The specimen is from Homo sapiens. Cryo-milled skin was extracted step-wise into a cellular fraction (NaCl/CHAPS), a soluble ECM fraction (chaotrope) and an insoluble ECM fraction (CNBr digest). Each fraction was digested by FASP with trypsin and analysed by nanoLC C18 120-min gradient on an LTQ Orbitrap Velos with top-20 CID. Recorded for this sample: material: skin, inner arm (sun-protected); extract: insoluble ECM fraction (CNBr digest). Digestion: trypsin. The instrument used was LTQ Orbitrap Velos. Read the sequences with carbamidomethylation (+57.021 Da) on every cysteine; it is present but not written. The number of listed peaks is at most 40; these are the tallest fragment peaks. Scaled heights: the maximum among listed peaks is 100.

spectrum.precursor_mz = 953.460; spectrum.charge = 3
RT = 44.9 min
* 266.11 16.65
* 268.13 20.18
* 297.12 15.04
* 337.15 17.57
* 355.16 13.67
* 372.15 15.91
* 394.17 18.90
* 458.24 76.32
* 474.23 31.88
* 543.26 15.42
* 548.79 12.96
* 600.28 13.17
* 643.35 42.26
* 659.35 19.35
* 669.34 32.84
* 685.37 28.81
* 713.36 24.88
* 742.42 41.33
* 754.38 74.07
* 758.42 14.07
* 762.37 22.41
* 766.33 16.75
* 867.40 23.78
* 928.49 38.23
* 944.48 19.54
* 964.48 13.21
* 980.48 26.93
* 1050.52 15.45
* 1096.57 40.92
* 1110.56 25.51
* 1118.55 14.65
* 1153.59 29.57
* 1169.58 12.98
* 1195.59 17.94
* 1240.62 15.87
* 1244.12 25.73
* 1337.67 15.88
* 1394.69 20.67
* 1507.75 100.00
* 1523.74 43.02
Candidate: not identified
Observed mass: 2857.358 Da